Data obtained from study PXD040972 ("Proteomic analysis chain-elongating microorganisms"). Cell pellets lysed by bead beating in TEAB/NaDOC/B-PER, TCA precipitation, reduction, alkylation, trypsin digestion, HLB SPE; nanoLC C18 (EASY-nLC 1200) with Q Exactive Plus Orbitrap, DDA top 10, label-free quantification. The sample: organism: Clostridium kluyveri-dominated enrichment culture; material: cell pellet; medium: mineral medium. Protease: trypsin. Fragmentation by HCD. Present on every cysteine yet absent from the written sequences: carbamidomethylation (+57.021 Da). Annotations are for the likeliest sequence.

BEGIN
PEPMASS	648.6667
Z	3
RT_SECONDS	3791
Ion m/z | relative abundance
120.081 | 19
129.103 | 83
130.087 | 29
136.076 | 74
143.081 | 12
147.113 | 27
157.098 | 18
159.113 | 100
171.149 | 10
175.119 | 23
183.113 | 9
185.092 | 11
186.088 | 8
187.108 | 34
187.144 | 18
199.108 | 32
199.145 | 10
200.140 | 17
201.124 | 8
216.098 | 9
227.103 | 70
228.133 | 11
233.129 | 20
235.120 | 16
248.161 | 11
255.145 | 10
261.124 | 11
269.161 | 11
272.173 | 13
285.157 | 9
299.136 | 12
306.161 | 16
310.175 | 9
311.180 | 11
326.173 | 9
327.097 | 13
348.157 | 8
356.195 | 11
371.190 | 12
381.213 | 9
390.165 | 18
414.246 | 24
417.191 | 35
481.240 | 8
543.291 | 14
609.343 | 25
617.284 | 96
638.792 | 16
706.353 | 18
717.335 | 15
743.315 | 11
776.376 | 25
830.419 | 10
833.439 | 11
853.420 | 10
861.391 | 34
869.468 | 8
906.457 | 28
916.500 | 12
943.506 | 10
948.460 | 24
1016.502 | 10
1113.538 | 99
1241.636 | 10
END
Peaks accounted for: Imm-F (120.081), Imm-Y (136.076), a2 (159.113), y1 (175.119), b2 (187.108), int TGG (216.098), y2-NH3 (255.145), y2 (272.173), b4-H2O (371.190), y4 (414.246), y5 (543.291), y6 (706.353), y7 (853.420), y9 (1113.538), y10 (1241.636)
Best match: SVTTGGTVKPYFYEAAPR
ID confidence: near certain
Chemical formula: C89H134N22O27; Precursor error: -0.3 ppm; Intensity explained: 33%; Backbone bonds with an ion: 9 of 17; Cleavage: one end was not made by the enzyme